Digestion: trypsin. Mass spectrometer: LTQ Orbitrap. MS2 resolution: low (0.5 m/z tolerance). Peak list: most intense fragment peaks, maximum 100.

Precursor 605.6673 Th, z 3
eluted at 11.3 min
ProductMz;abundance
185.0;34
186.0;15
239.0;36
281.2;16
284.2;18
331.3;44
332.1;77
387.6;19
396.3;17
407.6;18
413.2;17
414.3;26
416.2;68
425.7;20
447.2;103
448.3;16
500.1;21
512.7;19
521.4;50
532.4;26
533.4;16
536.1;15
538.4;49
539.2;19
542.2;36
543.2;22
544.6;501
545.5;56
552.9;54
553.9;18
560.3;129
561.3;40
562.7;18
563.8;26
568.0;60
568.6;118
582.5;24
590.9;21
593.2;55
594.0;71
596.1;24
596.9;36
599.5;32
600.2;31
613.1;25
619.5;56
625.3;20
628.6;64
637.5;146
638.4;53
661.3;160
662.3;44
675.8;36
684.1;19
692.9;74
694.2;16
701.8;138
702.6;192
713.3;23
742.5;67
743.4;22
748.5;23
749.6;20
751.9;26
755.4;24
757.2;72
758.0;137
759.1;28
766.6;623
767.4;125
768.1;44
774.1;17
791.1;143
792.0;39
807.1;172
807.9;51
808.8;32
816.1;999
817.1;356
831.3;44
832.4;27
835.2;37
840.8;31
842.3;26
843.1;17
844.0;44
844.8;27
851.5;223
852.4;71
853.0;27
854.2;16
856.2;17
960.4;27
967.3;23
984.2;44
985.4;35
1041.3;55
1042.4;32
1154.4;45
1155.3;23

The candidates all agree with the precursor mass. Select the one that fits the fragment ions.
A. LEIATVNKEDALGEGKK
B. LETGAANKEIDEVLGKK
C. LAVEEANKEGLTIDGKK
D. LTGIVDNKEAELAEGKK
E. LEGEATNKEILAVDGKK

Answer: C
The b and y ions that match come to 8 for A, 6 for B, 28 for C, 11 for D and 11 for E.

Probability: 0.99
What each peak is: y15++ at 816.1, y14++ at 766.6, y15+++ or y10++ at 544.6, y16++ at 851.5, y15-H2O++ at 807.1, y6 at 661.3, y12++ at 637.5, y13++ at 701.8, y5 at 560.3, y4 at 447.2, y3 at 332.1, y8++ at 416.2, b14++ at 742.5, b10++ at 521.4, y6 isotope at 662.3, y8 at 831.3, y5 isotope at 561.3, b2 at 185.0, y9 at 960.4, y8 isotope at 832.4, y4 isotope at 448.3